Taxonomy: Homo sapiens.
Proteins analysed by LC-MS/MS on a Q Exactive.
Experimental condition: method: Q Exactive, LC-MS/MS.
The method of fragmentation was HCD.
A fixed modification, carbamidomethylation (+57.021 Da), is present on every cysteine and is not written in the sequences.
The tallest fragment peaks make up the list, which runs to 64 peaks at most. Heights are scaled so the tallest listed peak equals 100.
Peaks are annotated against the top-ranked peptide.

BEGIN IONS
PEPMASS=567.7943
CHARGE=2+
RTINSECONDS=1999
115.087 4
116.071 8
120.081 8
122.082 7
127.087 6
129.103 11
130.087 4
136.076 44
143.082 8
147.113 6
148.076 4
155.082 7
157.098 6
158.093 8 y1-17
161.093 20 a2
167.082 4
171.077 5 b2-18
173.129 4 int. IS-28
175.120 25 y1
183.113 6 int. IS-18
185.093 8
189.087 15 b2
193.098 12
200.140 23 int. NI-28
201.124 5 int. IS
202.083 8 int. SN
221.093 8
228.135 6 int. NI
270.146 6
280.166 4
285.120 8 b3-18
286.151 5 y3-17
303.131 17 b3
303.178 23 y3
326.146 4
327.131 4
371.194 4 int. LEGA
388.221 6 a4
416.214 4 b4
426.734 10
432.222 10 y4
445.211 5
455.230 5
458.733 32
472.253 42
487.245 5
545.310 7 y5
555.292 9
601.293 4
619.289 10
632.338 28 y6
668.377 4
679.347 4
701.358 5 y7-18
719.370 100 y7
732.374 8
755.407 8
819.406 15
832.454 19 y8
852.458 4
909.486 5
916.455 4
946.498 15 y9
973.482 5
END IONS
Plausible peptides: {"TSNISSLEGAR": "99%"}
Molecular formula: C45H79N15O19; Monoisotopic mass: 1133.5677 Da; Precursor error: +5.6 ppm; Backbone bonds with an ion: 8 of 10; Stretches of unproven order: T1-S2, G9-A10